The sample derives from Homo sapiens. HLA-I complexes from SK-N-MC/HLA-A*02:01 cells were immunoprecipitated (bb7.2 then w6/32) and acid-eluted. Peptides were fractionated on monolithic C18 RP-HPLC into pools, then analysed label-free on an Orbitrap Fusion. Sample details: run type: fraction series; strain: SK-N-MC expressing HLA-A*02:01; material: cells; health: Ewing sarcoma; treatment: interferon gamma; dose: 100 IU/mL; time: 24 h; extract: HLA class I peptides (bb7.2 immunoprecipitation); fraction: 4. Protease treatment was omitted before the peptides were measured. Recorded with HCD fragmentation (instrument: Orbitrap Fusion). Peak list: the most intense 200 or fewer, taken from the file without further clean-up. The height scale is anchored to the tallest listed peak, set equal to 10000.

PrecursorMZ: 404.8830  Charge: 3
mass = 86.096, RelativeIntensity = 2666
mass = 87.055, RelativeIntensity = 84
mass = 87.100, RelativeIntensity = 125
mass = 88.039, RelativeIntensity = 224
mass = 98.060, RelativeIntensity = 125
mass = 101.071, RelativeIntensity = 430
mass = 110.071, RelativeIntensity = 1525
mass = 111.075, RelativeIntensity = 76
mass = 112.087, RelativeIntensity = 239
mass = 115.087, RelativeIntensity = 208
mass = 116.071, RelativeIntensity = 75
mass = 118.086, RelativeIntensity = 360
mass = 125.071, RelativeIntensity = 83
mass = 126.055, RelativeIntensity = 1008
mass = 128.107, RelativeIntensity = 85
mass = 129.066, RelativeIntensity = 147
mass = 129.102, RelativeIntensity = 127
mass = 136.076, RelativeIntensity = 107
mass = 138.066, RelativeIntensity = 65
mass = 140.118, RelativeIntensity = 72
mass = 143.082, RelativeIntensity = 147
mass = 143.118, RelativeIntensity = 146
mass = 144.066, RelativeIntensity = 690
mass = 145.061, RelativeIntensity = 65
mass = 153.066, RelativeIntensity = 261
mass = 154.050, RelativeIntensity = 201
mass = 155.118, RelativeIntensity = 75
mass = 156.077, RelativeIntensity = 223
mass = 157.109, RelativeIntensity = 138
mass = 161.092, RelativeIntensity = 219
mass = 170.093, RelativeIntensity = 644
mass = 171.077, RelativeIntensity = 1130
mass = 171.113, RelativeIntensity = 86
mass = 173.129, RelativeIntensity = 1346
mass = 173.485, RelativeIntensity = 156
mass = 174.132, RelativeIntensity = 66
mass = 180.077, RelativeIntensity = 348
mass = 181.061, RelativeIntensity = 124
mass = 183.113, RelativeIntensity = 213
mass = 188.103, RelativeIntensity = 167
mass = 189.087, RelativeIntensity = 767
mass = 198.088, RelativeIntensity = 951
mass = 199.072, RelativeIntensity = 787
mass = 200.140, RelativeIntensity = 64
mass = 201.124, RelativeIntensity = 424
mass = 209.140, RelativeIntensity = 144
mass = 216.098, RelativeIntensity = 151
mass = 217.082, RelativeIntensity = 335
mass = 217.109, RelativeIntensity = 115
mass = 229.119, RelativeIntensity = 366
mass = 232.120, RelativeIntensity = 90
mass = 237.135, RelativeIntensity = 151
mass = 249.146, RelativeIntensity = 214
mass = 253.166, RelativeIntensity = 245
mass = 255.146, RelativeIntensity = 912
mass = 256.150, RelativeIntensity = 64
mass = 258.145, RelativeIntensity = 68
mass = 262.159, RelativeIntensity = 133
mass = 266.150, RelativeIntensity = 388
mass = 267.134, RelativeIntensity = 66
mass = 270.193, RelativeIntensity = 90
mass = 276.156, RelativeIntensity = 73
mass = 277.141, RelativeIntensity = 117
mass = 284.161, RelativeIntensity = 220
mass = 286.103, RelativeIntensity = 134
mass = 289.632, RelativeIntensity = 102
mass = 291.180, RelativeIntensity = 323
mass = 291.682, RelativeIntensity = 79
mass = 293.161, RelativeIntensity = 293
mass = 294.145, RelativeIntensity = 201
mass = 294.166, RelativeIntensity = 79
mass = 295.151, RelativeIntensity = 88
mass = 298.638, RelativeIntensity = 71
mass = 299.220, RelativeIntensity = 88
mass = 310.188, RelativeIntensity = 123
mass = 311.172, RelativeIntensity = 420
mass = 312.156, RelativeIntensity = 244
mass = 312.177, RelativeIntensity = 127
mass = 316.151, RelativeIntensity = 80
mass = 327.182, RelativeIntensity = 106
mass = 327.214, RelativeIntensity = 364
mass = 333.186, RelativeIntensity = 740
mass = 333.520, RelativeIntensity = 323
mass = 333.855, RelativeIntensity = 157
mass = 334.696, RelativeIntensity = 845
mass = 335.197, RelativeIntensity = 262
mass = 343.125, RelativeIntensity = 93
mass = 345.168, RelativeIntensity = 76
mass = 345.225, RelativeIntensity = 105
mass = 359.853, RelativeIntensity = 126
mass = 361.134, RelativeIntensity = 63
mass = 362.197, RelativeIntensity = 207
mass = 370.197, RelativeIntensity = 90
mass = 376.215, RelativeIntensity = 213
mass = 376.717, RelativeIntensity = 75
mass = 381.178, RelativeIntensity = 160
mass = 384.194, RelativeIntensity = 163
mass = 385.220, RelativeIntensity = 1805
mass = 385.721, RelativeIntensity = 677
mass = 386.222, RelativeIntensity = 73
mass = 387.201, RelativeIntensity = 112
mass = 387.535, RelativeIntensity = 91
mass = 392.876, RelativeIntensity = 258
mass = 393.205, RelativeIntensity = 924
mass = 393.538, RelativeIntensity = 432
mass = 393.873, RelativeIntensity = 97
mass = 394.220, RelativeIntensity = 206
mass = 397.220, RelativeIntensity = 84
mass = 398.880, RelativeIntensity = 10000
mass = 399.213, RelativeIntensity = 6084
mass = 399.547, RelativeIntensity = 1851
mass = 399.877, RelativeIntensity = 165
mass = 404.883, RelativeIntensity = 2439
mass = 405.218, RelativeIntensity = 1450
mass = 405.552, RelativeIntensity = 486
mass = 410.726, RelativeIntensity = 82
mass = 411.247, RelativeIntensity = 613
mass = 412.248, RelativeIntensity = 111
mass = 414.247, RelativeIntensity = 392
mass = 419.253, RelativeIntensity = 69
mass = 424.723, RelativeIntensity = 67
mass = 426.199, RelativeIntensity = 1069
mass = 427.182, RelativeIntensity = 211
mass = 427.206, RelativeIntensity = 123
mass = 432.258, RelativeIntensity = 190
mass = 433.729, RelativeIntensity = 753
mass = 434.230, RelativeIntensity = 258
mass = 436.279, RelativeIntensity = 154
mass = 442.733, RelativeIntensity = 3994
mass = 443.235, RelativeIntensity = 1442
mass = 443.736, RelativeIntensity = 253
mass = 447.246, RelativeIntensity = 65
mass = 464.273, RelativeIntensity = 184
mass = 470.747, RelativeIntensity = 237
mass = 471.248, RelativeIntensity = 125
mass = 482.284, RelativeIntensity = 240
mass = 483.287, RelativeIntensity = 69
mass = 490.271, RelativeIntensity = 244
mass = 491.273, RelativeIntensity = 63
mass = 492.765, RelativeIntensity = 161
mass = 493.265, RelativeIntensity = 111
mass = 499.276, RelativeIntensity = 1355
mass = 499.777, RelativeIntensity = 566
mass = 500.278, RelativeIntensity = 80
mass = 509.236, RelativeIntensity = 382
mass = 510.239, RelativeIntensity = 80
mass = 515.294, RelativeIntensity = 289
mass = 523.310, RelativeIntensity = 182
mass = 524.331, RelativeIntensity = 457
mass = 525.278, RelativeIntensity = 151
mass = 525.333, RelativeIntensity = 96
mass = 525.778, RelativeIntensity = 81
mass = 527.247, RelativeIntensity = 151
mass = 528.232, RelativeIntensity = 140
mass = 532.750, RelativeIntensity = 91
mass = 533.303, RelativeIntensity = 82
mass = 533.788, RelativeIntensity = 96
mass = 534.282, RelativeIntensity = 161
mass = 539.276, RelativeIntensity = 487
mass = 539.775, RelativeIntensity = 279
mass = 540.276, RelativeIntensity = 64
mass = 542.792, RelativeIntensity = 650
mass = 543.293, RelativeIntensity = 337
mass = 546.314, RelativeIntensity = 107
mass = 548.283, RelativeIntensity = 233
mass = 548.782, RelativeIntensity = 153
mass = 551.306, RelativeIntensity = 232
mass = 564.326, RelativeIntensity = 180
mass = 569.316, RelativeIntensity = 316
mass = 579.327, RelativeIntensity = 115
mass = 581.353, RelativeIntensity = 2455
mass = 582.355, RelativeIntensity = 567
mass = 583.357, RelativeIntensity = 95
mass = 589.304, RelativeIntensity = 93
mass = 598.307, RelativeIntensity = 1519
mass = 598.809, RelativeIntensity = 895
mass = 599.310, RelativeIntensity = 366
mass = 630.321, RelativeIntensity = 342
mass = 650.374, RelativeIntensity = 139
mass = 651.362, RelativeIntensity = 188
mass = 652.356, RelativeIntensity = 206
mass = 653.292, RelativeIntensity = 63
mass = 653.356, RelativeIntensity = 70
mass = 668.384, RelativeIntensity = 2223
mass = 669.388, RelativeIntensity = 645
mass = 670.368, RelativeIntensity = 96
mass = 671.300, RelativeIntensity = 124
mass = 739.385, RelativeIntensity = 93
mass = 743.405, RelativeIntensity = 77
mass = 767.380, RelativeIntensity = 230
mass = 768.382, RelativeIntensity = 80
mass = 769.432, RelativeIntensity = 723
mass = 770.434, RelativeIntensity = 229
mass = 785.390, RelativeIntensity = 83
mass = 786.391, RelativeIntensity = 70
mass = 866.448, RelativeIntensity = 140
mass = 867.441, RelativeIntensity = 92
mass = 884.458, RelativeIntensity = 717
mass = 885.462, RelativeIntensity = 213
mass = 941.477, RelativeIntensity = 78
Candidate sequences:
1. QSLDTSGLRHV, 99%
Modifications: none; Chemical formula: C50H85N17O18; Error: +1.1 ppm; Explained intensity: 78%; Bonds covered: 10 of 10; Taxon: Homo sapiens; Precursor neutral mass: 1211.627 Da
Fragment ions:
118.086,y1+
255.146,y2+
411.247,y3+
524.331,y4+
581.353,y5+
291.180,y5++
668.384,y6+
334.696,y6++
769.432,y7+
385.220,y7++
884.458,y8+
442.733,y8++
499.276,y9++
333.186,y9+++
542.792,y10++
362.197,y10+++
216.098,b2+
548.283,b10++
237.135,y2-H2O+
394.220,y3-NH3+
564.326,y5-NH3+
650.374,y6-H2O+
651.362,y6-NH3+
376.215,y7-H2O++
866.448,y8-H2O+
867.441,y8-NH3+
433.729,y8-H2O++
490.271,y9-H2O++
533.788,y10-H2O++
534.282,y10-NH3++
198.088,b2-H2O+
199.072,b2-NH3+
311.172,b3-H2O+
312.156,b3-NH3+
426.199,b4-H2O+
427.182,b4-NH3+
527.247,b5-H2O+
528.232,b5-NH3+
671.300,b7-H2O+
941.477,b9-NH3+
470.747,b9-H2O++
539.276,b10-H2O++
101.071,a1+
188.103,a2+
398.880,precursor-H2O+++
404.883,precursor+++
143.118,internal GL-CO
145.061,internal SG
161.092,internal TS-CO
171.077,internal TS-H2O
171.113,internal GL
173.129,internal SL-CO
183.113,internal SL-H2O
189.087,internal TS
201.124,internal SL
217.082,internal DT
229.119,internal LD
258.145,internal SGL
270.193,internal LR
294.166,internal RH
316.151,internal SLD
327.214,internal GLR
361.134,internal DTSG
414.247,internal SGLR
464.273,internal GLRH
86.096,immonium L/I
88.039,immonium D
110.071,immonium H
112.087,immonium R-NH3
87.100,immonium L/I M+1
111.075,immonium H M+1
174.132,internal SL-CO M+1
256.150,y2+ M+1
291.682,y5++ M+1
312.177,b3-H2O+ M+1
333.520,y9+++ M+1
333.855,y9+++ M+2
335.197,y6++ M+1
376.717,y7-H2O++ M+1
385.721,y7++ M+1
386.222,y7++ M+2
399.213,precursor-H2O+++ M+1
399.547,precursor-H2O+++ M+2
405.218,precursor+++ M+1
405.552,precursor+++ M+2
412.248,y3+ M+1
427.206,b4-H2O+ M+1
434.230,y8-H2O++ M+1
443.235,y8++ M+1
443.736,y8++ M+2
471.248,b9-H2O++ M+1
499.777,y9++ M+1
500.278,y9++ M+2
525.333,y4+ M+1
539.775,b10-H2O++ M+1
540.276,b10-H2O++ M+2
543.293,y10++ M+1
548.782,b10++ M+1
582.355,y5+ M+1
583.357,y5+ M+2
669.388,y6+ M+1
770.434,y7+ M+1
885.462,y8+ M+1